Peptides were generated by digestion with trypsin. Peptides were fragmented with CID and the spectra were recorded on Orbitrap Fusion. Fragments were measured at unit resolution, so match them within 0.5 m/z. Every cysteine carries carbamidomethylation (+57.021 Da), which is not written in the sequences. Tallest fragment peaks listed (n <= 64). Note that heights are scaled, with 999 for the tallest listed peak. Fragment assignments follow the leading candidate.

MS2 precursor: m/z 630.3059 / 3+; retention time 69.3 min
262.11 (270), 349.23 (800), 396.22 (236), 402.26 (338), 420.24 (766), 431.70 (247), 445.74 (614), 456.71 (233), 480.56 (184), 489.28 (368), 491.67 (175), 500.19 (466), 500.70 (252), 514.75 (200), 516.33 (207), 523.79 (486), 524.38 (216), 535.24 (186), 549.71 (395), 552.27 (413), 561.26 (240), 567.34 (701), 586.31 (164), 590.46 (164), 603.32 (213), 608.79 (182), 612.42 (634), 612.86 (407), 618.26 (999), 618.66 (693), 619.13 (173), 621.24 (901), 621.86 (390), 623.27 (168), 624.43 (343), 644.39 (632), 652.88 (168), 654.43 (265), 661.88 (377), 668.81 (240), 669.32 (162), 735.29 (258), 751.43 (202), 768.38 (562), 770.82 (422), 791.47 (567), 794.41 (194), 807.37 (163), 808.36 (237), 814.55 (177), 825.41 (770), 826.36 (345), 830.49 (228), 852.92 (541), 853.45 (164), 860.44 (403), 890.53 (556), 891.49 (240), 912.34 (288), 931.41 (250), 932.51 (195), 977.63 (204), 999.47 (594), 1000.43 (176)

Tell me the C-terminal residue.
R (arginine).

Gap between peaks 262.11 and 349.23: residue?
They sit 87.12 apart, and that matches serine (S) (residue mass 87.03).

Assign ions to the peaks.
- 262.11: y2
- 349.23: y3
- 396.22: b7++
- 420.24: y4
- 445.74: b8++
- 456.71: y9++
- 489.28: b9++
- 500.19: y10++
- 549.71: y11++
- 561.26: b11++
- 567.34: y5
- 618.26: b12++
- 623.27: y12++
- 624.43: p-H2O+++
- 644.39: b6
- 652.88: b13-H2O++
- 654.43: y6
- 661.88: b13++
- 735.29: b14++
- 751.43: y7-NH3
- 768.38: y7
- 770.82: b15++
- 791.47: b7
- 807.37: y8-H2O
- 808.36: y8-NH3
- 814.55: b16++ or y16-H2O++
- 825.41: y8
- 826.36: y8 iso1
- 890.53: b8
- 891.49: b8 iso1
- 912.34: y9
- 977.63: b9
- 999.47: y10
- 1000.43: y10 iso1

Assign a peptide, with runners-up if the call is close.
SRLESAFVSSGNSFASSR
Est. probability: 99%

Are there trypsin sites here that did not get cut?
Total missed: 1 (after R2).

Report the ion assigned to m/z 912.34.
Assignment for m/z 912.34: y9, i.e. the last 9 residues (SGNSFASSR), charge 1+.

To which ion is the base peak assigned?
m/z 618.26, ion b12++, the first 12 residues (SRLESAFVSSGN), charge 2+.

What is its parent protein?
Peptidase M16C associated domain-containing protein (AB1Y20_010073, A0AB34K3E1), residues 739 to 756.